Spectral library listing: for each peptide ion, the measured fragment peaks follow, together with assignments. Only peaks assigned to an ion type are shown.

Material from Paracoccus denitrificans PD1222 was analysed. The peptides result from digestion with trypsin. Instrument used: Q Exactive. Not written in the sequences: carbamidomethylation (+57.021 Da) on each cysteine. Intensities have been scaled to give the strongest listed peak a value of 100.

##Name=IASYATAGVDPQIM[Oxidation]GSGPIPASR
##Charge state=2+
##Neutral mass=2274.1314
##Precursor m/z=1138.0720
# Mass	relative abundance	Annotation
185.129	12	b2+
230.113	7	internal TAG
262.151	5	y2+
272.162	6	b3+
322.141	8	internal ASY
393.178	16	internal ASYA
430.242	92	y4+
488.251	5	b5-H2O+
589.298	15	b6-H2O+
660.337	13	b7-H2O+
697.400	20	y7+
717.355	7	b8-H2O+
721.356	5	y14++
816.437	7	b9-H2O+
841.453	18	y9+
988.494	15	y10+
1101.577	5	y11+
1262.685	53	y13-CH4SO+
1326.689	100	y13+
1377.722	30	y14-CH4SO+
1424.691	5	y14-NH3+
1441.709	56	y14+
1476.775	5	y15-CH4SO+
1533.795	25	y16-CH4SO+
1597.804	41	y16+
1604.838	12	y17-CH4SO+
1668.848	17	y17+
1769.881	14	y18+
Probability: 99%

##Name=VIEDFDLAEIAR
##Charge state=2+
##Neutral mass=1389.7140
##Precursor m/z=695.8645
# Mass	relative abundance	Annotation
102.056	3	imm(E)
120.081	10	imm(F)
175.119	10	y1+
185.129	2	internal LA
185.165	100	a2+
213.160	38	b2+
215.139	7	internal IE-CO
217.082	2	internal ED-CO
243.134	8	internal IE
245.077	4	internal ED
246.157	7	y2+
263.103	3	internal DF
342.205	4	b3+
358.161	4	internal IED
359.240	6	y3+
378.132	2	internal DFD
392.147	1	internal EDF
457.233	4	b4+
488.283	9	y4+
507.174	1	internal EDFD
559.321	15	y5+
672.405	18	y6+
787.431	19	y7+
934.500	17	y8+
1049.527	23	y9+
1160.557	7	y10-H2O+
1178.570	52	y10+
Probability: 99%

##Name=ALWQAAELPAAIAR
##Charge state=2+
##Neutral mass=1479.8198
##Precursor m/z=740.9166
# Mass	relative abundance	Annotation
102.055	4	imm(E)
157.134	10	a2+
159.092	100	imm(W)
175.119	19	y1+
185.129	12	b2+
246.156	10	y2+
300.171	4	internal LW
315.146	30	internal WQ
386.182	8	internal WQA
570.300	10	b5+
598.368	50	y6+
711.452	28	y7+
840.491	30	y8+
911.533	47	y9+
982.567	58	y10+
1093.596	9	y11-NH3+
1110.622	21	y11+
Probability: 99%